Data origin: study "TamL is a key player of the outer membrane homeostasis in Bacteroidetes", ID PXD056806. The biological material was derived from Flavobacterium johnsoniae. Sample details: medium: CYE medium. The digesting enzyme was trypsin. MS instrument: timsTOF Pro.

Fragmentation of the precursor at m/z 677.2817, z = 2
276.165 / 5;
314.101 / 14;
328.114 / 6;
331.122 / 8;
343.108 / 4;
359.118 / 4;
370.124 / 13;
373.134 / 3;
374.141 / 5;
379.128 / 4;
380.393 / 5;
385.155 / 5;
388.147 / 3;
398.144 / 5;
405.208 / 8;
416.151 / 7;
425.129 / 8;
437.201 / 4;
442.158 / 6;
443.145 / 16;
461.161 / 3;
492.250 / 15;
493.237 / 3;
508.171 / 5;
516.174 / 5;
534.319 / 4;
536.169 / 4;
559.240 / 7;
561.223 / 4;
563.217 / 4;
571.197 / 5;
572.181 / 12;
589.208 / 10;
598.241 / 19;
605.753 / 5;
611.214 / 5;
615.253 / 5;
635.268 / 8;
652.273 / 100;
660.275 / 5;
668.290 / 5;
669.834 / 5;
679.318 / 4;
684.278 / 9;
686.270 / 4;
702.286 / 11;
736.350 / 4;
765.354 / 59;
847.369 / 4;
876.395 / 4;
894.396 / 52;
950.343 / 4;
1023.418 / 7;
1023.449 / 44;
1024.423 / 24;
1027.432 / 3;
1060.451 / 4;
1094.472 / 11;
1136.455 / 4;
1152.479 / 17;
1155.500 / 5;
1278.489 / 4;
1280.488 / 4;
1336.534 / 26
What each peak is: y2 at 276.17 | y3 at 405.21 | y5 at 652.27 | y6 at 765.35 | y7 at 894.40 | y9 at 1152.48 | b3 at 331.12 | b5 at 589.21 | b6 at 702.29 | b3-NH3 at 314.10 | b4-H2O at 442.16 | b5-H2O at 571.20 | b5-NH3 at 572.18 | b6-H2O at 684.28 | internal NEE at 373.13
Possible identities:
#1 SNEEELC(+57.02)SETR: 0.99
Modifications: carbamidomethylation on C7
Elemental formula: C51H84N16O25S
Theoretical neutral mass: 1352.5514 Da
Share of listed intensity explained: 47%
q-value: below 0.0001
Protein match: Nucleotide-diphospho-sugar transferase (SAMN05444388_105259, A0A1M5P715)
Precursor neutral mass: 1352.549 Da
Residues the ladder does not order: S1-N2, C7-S8, T10-R11